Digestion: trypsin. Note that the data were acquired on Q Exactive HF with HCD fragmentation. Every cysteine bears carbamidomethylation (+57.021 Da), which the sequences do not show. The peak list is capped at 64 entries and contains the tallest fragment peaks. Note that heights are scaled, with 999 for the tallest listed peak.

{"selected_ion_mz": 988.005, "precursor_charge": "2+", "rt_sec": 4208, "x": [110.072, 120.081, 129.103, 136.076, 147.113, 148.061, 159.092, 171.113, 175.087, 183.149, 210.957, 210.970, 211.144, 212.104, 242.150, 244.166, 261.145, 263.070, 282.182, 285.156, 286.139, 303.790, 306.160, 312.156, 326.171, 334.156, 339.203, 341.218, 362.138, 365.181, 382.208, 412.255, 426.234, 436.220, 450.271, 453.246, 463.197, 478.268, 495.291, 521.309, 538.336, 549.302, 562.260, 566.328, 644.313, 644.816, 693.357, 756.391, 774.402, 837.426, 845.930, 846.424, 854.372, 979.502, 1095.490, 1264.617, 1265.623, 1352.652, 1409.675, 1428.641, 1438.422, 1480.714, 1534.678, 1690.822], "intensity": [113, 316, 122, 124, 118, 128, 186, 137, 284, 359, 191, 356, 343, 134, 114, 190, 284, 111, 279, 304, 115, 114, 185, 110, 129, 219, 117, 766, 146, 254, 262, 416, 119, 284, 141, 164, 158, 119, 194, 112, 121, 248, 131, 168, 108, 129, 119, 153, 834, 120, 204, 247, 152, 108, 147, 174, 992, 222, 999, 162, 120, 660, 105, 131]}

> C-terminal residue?
Lysine (K).

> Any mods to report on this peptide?
Negative.

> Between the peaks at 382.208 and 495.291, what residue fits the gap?
The interval measures 113.083 and matches leucine or isoleucine (L/I), residue mass 113.084.

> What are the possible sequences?
  IGNPLAGSPMYVFTDAPPK, probability 99%

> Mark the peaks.
  120.08 immonium F
  129.10 y1-H2O
  136.08 immonium Y
  147.11 y1
  171.11 b2
  183.15 internal PL-CO
  211.14 internal PL
  212.10 internal NP
  242.15 internal LAG
  244.17 y2
  282.18 internal PLA
  285.16 b3
  339.20 internal PLAG
  341.22 y3
  365.18 b4-NH3
  382.21 b4
  412.26 y4
  426.23 internal PLAGS
  478.27 b5-NH3
  495.29 b5
  538.34 a6
  549.30 b6-NH3
  566.33 b6
  693.36 b8-NH3
  845.93 y16²⁺
  846.42 y16²⁺ isotope
  1265.62 y11
  1352.65 y12
  1409.68 y13
  1480.71 y14

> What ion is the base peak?
The peak at m/z 1409.675 is y13: the last 13 residues (GSPMYVFTDAPPK), charge 1+.

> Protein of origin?
Hemicentin-1-like (LOC116305919, A0A6P8IWL0, Actinia tenebrosa), residues 592 to 610.

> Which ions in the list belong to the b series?
b2, b3, b4, b5 and b6.

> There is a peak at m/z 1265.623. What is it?
The peak at m/z 1265.623 is assigned to y11, which represents the last 11 residues (PMYVFTDAPPK), charge 1+.